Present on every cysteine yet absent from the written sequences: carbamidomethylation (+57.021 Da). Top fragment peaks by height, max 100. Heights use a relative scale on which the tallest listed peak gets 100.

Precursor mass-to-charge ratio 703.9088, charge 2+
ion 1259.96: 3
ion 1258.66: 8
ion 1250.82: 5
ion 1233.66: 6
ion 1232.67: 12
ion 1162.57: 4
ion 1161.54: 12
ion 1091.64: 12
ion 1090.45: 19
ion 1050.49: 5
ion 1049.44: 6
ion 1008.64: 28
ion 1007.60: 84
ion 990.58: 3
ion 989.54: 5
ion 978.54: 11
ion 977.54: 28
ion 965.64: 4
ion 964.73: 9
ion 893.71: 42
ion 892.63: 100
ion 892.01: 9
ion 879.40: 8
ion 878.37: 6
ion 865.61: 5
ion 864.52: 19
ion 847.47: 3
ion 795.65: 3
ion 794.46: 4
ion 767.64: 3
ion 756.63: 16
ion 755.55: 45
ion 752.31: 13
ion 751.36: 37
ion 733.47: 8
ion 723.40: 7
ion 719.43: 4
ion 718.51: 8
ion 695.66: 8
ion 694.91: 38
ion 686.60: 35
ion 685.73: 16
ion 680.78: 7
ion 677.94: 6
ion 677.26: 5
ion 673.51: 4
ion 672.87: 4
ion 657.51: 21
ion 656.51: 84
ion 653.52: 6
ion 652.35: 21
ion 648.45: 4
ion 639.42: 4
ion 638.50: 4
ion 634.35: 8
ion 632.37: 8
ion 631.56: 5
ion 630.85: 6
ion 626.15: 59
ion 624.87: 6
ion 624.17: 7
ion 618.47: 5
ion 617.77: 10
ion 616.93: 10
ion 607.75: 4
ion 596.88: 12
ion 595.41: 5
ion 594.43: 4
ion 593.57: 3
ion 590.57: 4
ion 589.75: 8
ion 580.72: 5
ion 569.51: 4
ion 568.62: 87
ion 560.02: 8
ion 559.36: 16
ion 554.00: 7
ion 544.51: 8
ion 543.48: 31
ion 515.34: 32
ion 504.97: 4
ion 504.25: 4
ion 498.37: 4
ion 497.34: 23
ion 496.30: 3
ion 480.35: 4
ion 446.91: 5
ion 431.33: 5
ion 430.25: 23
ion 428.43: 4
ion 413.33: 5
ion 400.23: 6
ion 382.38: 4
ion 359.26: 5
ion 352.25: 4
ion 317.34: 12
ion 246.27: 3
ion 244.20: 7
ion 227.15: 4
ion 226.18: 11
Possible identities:
1) GVDKDHVLLLAAR (confidence 99%)
Modifications: none | Theoretical neutral mass: 1405.8041 Da | Intensity explained: 71% | Stretches of unproven order: G1-V2
Ion assignments: 246.27 [y2] | 317.34 [y3] | 430.25 [y4] | 543.48 [y5] | 656.51 [y6] | 755.55 [y7] | 892.63 [y8] | 1007.60 [y9] | 568.62 [y10++] | 1250.82 [y11] | 626.15 [y11++] | 400.23 [b4] | 515.34 [b5] | 652.35 [b6] | 751.36 [b7] | 864.52 [b8] | 977.54 [b9] | 1232.67 [b12] | 413.33 [y4-NH3] | 638.50 [y6-H2O] | 639.42 [y6-NH3] | 989.54 [y9-H2O] | 559.36 [y10-H2O++] | 497.34 [b5-H2O] | 634.35 [b6-H2O] | 733.47 [b7-H2O] | 847.47 [b8-NH3] | 244.20 [a3] | 723.40 [a7] | 616.93 [b12++ or y11-H2O++] | 694.91 [p-H2O++] | 431.33 [y4 isotope] | 544.51 [y5 isotope] | 653.52 [b6 isotope] | 657.51 [y6 isotope] | 752.31 [b7 isotope] | 756.63 [y7 isotope] | 865.61 [b8 isotope] | 893.71 [y8 isotope] | 978.54 [b9 isotope] | 1008.64 [y9 isotope]

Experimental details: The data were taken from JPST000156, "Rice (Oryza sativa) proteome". Material from Oryza sativa was analysed. Proteolysis: trypsin. Acquired on LTQ Orbitrap. The fragment scans are low resolution (about ±0.5 m/z).